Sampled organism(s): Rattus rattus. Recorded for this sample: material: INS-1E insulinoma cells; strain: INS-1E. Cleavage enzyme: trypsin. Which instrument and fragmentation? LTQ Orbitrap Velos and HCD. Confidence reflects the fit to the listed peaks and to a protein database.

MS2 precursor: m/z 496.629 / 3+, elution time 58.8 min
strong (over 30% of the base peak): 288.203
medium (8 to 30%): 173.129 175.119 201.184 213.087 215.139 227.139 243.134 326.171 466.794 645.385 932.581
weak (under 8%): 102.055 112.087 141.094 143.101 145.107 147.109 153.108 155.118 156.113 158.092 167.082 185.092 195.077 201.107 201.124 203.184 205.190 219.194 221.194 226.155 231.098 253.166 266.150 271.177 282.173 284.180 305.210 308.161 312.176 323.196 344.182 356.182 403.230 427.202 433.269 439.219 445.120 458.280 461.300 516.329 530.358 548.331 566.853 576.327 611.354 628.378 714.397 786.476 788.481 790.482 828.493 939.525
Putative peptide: (+42.01)-ALETVPK(+304.21)DLR (very high)
Formula: C59[13C]7H114N17[15N]O20
Calculated monoisotopic mass: 1486.8662 Da
Bond coverage: 7 of 9
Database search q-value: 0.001
Peak assignments: 102.055 = Imm-E, 112.087 = Imm-R-NH3, 158.092 = y1-NH3, 173.129 = internal TV-CO, 175.119 = y1, 201.124 = internal TV, 213.087 = internal ET-H2O, 215.139 = internal LE-CO, 227.139 = b2, 231.098 = internal ET, 243.134 = internal LE, 271.177 = y2-NH3, 288.203 = y2, 305.210 = intact tag, 326.171 = internal LET-H2O, 344.182 = internal LET, 356.182 = b3, 403.230 = y3, 439.219 = b4-H2O, 458.280 = y5-NH3 2+, 466.794 = y5 2+, 516.329 = y6 2+, 530.358 = internal PK(+304.21), 548.331 = internal K(+304.21)D, 566.853 = y7 2+, 645.385 = internal PK(+304.21)D, 932.581 = y5